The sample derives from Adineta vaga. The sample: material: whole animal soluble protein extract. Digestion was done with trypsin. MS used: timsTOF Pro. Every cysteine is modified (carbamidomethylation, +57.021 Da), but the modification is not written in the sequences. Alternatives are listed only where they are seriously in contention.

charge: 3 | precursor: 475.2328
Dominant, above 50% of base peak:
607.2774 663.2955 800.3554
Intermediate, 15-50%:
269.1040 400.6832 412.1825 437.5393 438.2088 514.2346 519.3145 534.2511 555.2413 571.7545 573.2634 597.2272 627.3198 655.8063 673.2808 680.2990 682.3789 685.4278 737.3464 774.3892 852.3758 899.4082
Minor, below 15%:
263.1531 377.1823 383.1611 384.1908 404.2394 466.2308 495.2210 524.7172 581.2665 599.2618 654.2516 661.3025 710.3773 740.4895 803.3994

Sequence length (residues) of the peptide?
Residue count: 13.

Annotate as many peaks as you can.
y7 = 800.3554, y6 = 663.2955, y11++ = 607.2774, y5 = 534.2511, y12++ = 655.8063, internal-PANE = 412.1825, y12+++ = 437.5393, y8 = 899.4082, y7++ = 400.6832, y10++ = 571.7545, internal-EVHE = 495.2210

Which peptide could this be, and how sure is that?
* IPANEVHETNDGK, probability 0.99